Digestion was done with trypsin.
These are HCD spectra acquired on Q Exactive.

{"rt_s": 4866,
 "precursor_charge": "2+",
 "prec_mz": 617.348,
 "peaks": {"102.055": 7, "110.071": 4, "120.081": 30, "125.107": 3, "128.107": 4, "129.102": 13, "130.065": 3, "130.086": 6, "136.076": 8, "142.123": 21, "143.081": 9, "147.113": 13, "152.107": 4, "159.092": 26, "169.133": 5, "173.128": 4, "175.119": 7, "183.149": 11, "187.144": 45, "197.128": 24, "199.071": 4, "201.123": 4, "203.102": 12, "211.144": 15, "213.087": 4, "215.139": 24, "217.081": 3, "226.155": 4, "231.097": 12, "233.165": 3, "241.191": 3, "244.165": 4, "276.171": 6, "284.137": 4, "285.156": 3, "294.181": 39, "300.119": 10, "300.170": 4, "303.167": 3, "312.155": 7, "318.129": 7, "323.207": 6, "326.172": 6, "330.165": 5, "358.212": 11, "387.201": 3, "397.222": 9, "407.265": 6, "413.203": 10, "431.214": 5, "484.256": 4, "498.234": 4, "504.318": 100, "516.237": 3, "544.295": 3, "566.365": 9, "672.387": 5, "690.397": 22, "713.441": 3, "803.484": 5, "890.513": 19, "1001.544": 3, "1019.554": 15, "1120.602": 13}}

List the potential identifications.
- ITESLWPIFK [firm]

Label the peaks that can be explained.
immonium E at 102.055 | immonium F at 120.081 | y1-H2O at 129.102 | y1-NH3 at 130.086 | y1 at 147.113 | immonium W at 159.092 | int(SL-CO) at 173.128 | int(PI-CO) at 183.149 | a2 at 187.144 | b2-H2O at 197.128 | int(ES-H2O) at 199.071 | int(SL) at 201.123 | int(TE-CO) at 203.102 | int(PI) at 211.144 | int(TE-H2O) at 213.087 | b2 at 215.139 | int(ES) at 217.081 | int(TE) at 231.097 | y2-H2O at 276.171 | int(WP) at 284.137 | y2 at 294.181 | int(TES-H2O) at 300.119 | int(LW) at 300.170 | int(ESL-H2O) at 312.155 | int(TES) at 318.129 | b3-H2O at 326.172 | int(ESL) at 330.165 | int(PIF) at 358.212 | int(SLW) at 387.201 | int(LWP) at 397.222 | y3 at 407.265 | b4-H2O at 413.203 | b4 at 431.214 | int(SLWP) at 484.256 | y4 at 504.318 | b5 at 544.295 | y5 at 690.397 | y6 at 803.484 | y7 at 890.513 | y8-H2O at 1001.544 | y8 at 1019.554 | y9 at 1120.602

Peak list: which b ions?
b2, b4 and b5.

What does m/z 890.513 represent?
m/z 890.513 is assigned as y7, that is, the last 7 residues (SLWPIFK), charge 1+.